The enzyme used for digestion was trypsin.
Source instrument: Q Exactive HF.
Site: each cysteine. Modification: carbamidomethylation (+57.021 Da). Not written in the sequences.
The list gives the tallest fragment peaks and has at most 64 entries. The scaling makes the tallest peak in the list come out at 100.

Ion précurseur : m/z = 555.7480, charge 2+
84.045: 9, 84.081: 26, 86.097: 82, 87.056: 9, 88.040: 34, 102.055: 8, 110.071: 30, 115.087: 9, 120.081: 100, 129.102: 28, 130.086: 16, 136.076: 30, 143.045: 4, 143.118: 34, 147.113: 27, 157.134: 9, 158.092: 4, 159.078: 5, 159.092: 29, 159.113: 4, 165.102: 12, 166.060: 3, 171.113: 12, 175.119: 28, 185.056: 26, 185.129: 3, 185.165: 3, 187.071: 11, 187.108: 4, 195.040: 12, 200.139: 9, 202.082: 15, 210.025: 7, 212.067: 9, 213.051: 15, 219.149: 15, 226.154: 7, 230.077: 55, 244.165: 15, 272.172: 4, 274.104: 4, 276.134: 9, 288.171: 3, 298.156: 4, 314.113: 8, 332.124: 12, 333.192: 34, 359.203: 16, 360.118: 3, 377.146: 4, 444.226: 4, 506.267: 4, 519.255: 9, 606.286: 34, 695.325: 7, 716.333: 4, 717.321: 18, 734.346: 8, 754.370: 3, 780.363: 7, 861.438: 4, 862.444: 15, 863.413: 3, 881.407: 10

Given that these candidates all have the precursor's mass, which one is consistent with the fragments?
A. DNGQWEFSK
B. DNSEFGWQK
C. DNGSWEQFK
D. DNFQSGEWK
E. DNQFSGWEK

D
Looking at matched b and y ions, we get 3 for A, 3 for B, 3 for C, 8 for D and 5 for E.

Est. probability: 99%
Annotation:
- 147.113: y1
- 333.192: y2
- 519.255: y4
- 606.286: y5
- 734.346: y6
- 881.407: y7
- 230.077: b2
- 377.146: b3
- 129.102: y1-H2O
- 130.086: y1-NH3
- 444.226: y3-H2O
- 716.333: y6-H2O
- 717.321: y6-NH3
- 212.067: b2-H2O
- 213.051: b2-NH3
- 360.118: b3-NH3
- 88.040: a1
- 202.082: a2
- 187.071: int. GE
- 274.104: int. SGE
- 276.134: int. FQ
- 84.045: immonium E-H2O
- 84.081: immonium K-NH3
- 87.056: immonium N
- 102.055: immonium E
- 120.081: immonium F
- 159.092: immonium W